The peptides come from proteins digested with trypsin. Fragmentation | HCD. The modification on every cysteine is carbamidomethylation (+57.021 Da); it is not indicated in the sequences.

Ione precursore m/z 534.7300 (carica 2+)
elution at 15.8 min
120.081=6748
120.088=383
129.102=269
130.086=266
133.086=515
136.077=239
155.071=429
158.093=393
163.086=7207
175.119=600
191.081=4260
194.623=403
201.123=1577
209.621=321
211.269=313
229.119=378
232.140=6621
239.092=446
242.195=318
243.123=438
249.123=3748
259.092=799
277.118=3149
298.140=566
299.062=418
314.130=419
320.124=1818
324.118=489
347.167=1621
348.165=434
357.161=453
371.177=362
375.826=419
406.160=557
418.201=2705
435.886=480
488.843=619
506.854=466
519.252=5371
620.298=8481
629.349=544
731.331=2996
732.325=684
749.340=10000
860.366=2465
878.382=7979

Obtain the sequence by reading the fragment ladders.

The uncharged mass of the precursor at m/z 534.7300 (2+) is 1067.445 Da.

y series, C-terminal residue first, counted from water plus a proton (19.018):
y1 175.119: +156.101 = R
y2 232.140: +57.021 = G
y3 347.167: +115.027 = D
y4 418.201: +71.034 = A
y5 519.252: +101.051 = T
y6 620.298: +101.046 = T
y7 749.340: +129.042 = E
y8 878.382: +129.042 = E
The gap from the last y ion to the whole peptide (MH+) is 190.07, which corresponds to F with the terminal +43.01

The b ladder begins at 1.007 (a proton) and is read from the N-terminus:
b1 191.081: +190.074 = F with the terminal +43.01
b2 320.124: +129.043 = E

The peptide matched here is (carb)-FEETTADGR; its mass is calculated as 1067.452 Da.

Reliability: very strong
Peak assignments:
  175.119 y1
  232.140 y2
  347.167 y3
  418.201 y4
  519.252 y5
  620.298 y6
  749.340 y7
  878.382 y8
  191.081 b1
  320.124 b2
  158.093 y1-NH3
  731.331 y7-H2O
  860.366 y8-H2O
  163.086 a1
  259.092 int(EE)
  120.081 imm F